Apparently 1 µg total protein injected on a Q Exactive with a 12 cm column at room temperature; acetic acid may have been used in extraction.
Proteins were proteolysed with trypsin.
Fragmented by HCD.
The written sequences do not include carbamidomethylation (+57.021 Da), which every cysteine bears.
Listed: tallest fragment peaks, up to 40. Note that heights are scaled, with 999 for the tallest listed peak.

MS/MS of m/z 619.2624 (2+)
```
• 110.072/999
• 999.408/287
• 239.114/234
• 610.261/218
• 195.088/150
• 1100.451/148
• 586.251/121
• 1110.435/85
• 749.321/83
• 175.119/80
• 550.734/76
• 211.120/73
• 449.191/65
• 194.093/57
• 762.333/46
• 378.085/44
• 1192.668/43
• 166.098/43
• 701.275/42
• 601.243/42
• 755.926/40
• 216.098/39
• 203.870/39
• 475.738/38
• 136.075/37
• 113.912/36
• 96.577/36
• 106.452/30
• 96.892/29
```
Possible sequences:
1) HTSYYHGGCR (0.99)
Formula: C52H72N18O16S; Error: +0.7 ppm; Matched intensity: 79%; Backbone bonds with an ion: 6 of 9
Fragment ions: Imm-H (110.072); Imm-Y (136.075); y1 (175.119); HG internal (195.088); a2 (211.120); b2 (239.114); y4 (449.191); y9++ (550.734); y5 (586.251); precursor-H2O++ (610.261); y6 (749.321); y8 (999.408); y9 (1100.451)